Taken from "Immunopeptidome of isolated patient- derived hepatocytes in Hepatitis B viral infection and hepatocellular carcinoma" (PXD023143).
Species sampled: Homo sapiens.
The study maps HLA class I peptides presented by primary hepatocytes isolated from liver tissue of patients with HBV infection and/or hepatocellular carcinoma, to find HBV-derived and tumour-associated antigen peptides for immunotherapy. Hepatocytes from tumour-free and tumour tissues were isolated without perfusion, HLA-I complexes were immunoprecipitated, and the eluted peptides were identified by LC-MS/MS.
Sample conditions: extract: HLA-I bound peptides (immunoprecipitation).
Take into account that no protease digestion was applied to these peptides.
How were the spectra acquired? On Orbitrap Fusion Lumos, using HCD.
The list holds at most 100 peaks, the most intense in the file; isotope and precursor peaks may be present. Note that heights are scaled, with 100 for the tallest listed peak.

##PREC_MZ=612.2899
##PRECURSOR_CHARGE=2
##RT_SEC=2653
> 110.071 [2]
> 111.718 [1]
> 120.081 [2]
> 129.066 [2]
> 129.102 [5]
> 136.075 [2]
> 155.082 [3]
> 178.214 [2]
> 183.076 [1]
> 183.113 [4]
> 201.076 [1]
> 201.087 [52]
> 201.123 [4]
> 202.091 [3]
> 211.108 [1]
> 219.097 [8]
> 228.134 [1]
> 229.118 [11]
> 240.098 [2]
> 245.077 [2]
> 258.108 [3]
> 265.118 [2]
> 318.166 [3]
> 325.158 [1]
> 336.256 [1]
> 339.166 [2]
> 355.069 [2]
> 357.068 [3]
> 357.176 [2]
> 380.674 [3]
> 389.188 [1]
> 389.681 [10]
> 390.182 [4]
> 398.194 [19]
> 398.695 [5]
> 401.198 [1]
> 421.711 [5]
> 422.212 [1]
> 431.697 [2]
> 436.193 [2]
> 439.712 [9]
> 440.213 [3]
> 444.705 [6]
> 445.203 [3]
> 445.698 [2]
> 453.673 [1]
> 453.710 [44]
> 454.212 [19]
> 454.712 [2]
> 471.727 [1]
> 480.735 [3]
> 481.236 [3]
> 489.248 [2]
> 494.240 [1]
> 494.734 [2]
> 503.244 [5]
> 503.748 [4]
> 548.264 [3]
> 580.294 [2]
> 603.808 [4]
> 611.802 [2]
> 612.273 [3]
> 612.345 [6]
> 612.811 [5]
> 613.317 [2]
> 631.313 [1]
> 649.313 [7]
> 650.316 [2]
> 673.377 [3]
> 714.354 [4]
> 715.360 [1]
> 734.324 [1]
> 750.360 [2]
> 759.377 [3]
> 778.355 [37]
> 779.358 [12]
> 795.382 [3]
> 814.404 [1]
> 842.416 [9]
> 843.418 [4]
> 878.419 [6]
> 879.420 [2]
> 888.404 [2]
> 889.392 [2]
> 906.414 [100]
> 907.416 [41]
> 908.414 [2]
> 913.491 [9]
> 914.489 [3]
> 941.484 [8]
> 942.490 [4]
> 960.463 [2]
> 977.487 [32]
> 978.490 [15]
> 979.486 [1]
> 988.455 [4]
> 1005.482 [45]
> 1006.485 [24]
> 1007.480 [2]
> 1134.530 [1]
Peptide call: M[Oxidation]PRFTEQVEA (prob. 99%)
Modifications: oxidation on M1
Formula: C52H82N14O18S
Monoisotopic mass: 1222.5652 Da
Mass error: +0.0 ppm
Matched intensity: 80%
Backbone bonds with an ion: 7 of 9
Taxon: Homo sapiens
Observed mass: 1222.565 Da
Peak identities: 120.081 F immonium, 201.087 y2-H2O, 201.123 VE-CO internal, 202.091 y2-H2O+i, 211.108 VE-H2O internal, 219.097 y2, 228.134 QV internal, 229.118 VE internal, 240.098 EQ-H2O internal, 258.108 EQ internal, 318.166 y3, 325.158 b5^2, 339.166 EQV-H2O internal, 357.176 EQV internal, 380.674 b6-H2O^2, 389.681 b6^2, 390.182 b6^2+i, 401.198 b3, 444.705 b7-H2O^2, 445.203 b7-H2O^2+i, 453.710 b7^2, 454.212 b7^2+i, 454.712 b7^2+2i, 494.240 b8-H2O^2, 494.734 b8-NH3^2, 503.244 b8^2, 503.748 b8^2+i, 548.264 b4, 580.294 parent-CH4SO^2, 649.313 b5, 650.316 b5+i, 714.354 b6-CH4SO, 715.360 b6-CH4SO+i, 750.360 a6, 759.377 PRFTEQ internal, 778.355 b6, 779.358 b6+i, 842.416 b7-CH4SO, 843.418 b7-CH4SO+i, 878.419 a7, 879.420 a7+i, 888.404 b7-H2O, 889.392 b7-NH3, 906.414 b7, 907.416 b7+i, 908.414 b7+2i, 941.484 b8-CH4SO, 942.490 b8-CH4SO+i, 977.487 a8, 978.490 a8+i, 979.486 a8+2i, 988.455 b8-NH3, 1005.482 b8, 1006.485 b8+i, 1007.480 b8+2i, 1134.530 b9